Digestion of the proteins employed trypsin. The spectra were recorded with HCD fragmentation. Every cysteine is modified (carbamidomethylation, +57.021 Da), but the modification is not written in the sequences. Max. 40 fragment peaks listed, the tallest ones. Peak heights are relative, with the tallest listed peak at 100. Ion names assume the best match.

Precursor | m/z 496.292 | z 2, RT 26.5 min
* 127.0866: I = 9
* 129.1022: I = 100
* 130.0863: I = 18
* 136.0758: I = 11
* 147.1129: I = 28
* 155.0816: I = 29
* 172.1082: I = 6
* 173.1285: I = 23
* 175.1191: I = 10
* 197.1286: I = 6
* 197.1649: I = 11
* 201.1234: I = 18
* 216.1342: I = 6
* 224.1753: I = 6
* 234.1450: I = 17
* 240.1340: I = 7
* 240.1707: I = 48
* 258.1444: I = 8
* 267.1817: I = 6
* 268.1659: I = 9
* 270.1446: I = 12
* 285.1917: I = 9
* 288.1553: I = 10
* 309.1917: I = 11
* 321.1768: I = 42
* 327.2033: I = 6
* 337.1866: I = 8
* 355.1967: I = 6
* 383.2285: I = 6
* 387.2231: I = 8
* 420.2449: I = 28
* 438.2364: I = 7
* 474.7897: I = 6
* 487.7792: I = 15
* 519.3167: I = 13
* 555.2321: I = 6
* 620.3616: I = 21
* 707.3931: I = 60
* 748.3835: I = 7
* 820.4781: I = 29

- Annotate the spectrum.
  147.1129	y(1)
234.1450	y(2)
321.1768	y(3)
420.2449	y(4)
519.3167	y(5)
620.3616	y(6)
707.3931	y(7)
820.4781	y(8)
172.1082	b(1)
285.1917	b(2)
129.1022	y(1)-H2O
130.0863	y(1)-NH3
216.1342	y(2)-H2O
267.1817	b(2)-H2O
268.1659	b(2)-NH3
355.1967	b(3)-NH3
327.2033	b(6)-H2O²⁺
487.7792	parent-NH3²⁺
173.1285	internal IS-CO
201.1234	internal IS
270.1446	internal STV-H2O
288.1553	internal STV
387.2231	internal STVV

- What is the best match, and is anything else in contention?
  #1 [Carbamyl]-KISTVVSSK: 99%

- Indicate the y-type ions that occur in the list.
  y1, y2, y3, y4, y5, y6, y7 and y8.

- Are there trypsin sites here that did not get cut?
  Yes, 1; the enzyme did not cut after K1.

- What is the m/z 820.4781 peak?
  m/z 820.4781: y(8), the last 8 residues (ISTVVSSK), charge 1+.

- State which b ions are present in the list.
  b1 and b2.